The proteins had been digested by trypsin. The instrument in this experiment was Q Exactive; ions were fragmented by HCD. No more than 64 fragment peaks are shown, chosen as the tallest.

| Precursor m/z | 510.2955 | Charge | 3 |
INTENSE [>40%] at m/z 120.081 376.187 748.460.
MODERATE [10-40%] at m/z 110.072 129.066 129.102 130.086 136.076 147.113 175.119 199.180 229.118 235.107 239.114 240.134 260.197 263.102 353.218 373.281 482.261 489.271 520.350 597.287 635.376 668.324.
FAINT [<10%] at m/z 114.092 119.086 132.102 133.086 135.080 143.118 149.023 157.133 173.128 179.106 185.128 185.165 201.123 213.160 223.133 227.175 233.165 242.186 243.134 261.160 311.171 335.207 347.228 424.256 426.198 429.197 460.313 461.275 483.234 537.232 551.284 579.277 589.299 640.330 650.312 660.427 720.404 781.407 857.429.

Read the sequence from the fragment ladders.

Precursor (3+) at m/z 510.2955: neutral mass 1527.865 Da.

From a start of water plus a proton (19.018), the y ions read from the C-terminal end:
y1 147.113: +128.095 = K
y2 260.197: +113.084 = L/I
y3 373.281: +113.084 = L/I
y4 520.350: +147.069 = F
y5 635.376: +115.026 = D
y6 748.460: +113.084 = L/I
Beyond the last y ion, up to the whole peptide (MH+): 780.41 = an unassigned stretch

b-ion ladder, read starting at the N-terminus, from a single proton (1.007):
b(n) 240.134: +239.127 = an unassigned stretch
b(n) 353.218: +113.084 = L/I
b(n) 482.261: +129.043 = E
b(n) 597.287: +115.026 = D
b(n) 668.324: +71.037 = A
b(n) 781.407: +113.083 = L/I

Reading, N- to C-terminus: <239.127>LEDALLDFLLK (unresolved stretches are given as masses). Mass does not tell L from I, so L stands for either.

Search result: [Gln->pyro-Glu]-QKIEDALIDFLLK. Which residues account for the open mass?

- [Gln->pyro-Glu]-QK: calculated 239.127, observed 239.127
Its calculated mass is 1527.855 Da, and the precursor gives 1527.865.

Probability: 0.99
Annotation:
120.081  imm. F
129.102  y1-H2O
130.086  y1-NH3
147.113  y1
157.133  internal AL-CO
185.128  internal AL
199.180  internal LI-CO
201.123  internal ID-CO
227.175  internal LI
229.118  internal ID
233.165  internal FL-CO
235.107  internal DF-CO
240.134  b2
242.186  y2-H2O
243.134  internal IE
260.197  y2
261.160  internal FL
263.102  internal DF
335.207  b3-H2O
353.218  b3
373.281  y3
376.187  internal IDF
429.197  internal IEDA
482.261  b4
489.271  internal LIDF
520.350  y4
579.277  b5-H2O
597.287  b5
635.376  y5
640.330  a6
650.312  b6-H2O
668.324  b6
748.460  y6
781.407  b7